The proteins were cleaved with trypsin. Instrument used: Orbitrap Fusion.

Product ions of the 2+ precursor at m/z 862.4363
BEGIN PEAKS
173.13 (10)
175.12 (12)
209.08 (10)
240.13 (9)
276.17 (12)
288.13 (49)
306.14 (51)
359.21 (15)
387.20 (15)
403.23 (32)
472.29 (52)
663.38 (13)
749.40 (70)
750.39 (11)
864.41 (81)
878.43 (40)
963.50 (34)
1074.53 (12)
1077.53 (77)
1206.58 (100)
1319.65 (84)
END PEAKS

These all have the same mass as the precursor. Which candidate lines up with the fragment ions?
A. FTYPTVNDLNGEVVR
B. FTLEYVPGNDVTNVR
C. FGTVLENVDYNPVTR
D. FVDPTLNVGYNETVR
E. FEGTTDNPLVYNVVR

C fits best. Matching b and y ions: 1 for A, 1 for B, 10 for C, 1 for D and 2 for E.

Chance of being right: 0.99
Ions assigned:
175.12,y1
276.17,y2
288.13,b3-H2O
306.14,b3
387.20,b4-H2O
472.29,y4
749.40,y6
864.41,y7
963.50,y8
1077.53,y9
1206.58,y10
1319.65,y11